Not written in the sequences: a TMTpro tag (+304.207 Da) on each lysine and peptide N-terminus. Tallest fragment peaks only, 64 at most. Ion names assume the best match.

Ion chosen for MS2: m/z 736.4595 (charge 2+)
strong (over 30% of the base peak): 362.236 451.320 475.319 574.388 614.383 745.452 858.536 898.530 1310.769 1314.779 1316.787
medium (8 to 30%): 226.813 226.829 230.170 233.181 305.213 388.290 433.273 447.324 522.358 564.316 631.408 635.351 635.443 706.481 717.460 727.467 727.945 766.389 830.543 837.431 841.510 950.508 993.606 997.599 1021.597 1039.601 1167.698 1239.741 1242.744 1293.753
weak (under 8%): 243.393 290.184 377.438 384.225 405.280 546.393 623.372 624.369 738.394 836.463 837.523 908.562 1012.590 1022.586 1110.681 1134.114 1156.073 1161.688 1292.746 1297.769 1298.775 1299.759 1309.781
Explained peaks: 451.320 y1; 614.383 y2; 727.467 y3; 841.510 y4; 898.530 y5; 997.599 y6; 1110.681 y7; 362.236 b1; 475.319 b2; 574.388 b3; 631.408 b4; 745.452 b5; 858.536 b6; 1021.597 b7; 447.324 a2; 546.393 a3; 717.460 a5; 830.543 a6; 993.606 a7; 727.945 prec-NH3²⁺; 384.225 int. IVGN; 305.213 tag ion
Interpretation: GIVGNIYK
Match confidence: confident, 99%
Also possible: none found
Mods: only the fixed ones; Monoisotopic mass: 1470.9055 Da; Cleavages seen: 7 of 7; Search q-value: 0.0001; Residues the ladder does not order: none

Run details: Protein cleavage by trypsin. Measurements were performed with Orbitrap Fusion Lumos as the instrument.